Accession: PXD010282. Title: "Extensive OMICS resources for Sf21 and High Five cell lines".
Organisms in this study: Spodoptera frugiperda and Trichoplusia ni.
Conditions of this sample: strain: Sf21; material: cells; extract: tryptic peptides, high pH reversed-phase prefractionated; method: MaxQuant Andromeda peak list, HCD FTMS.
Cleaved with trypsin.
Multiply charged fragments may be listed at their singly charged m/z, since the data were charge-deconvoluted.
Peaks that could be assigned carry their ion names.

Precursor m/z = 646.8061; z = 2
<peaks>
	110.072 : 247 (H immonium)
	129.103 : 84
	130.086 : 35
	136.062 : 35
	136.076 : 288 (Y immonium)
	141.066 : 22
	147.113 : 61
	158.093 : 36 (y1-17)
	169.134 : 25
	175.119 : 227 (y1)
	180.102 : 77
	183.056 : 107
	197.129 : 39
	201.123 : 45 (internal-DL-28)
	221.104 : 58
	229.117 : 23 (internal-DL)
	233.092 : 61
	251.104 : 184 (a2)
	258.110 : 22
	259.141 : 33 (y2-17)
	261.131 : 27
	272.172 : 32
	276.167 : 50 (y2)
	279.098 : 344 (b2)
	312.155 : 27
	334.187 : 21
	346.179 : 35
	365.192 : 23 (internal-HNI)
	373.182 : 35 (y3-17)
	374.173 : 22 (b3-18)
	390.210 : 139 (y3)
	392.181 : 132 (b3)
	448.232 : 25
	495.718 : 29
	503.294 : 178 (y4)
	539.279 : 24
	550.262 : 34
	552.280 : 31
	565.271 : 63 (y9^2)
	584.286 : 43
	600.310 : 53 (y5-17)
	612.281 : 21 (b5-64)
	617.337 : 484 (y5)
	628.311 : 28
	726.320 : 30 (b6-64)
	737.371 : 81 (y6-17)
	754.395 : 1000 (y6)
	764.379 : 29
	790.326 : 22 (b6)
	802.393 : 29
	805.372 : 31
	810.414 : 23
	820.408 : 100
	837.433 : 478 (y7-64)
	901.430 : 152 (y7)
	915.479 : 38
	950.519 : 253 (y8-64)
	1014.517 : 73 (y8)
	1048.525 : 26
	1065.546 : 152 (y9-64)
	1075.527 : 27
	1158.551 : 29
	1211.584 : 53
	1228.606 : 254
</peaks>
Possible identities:
#1 YDLM[Oxidation]HNINTR, probability 99%
PTMs: oxidation on M4; Elemental formula: C54H85N17O18S; Precursor error: -0.2 ppm; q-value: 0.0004; Order taken from the database: none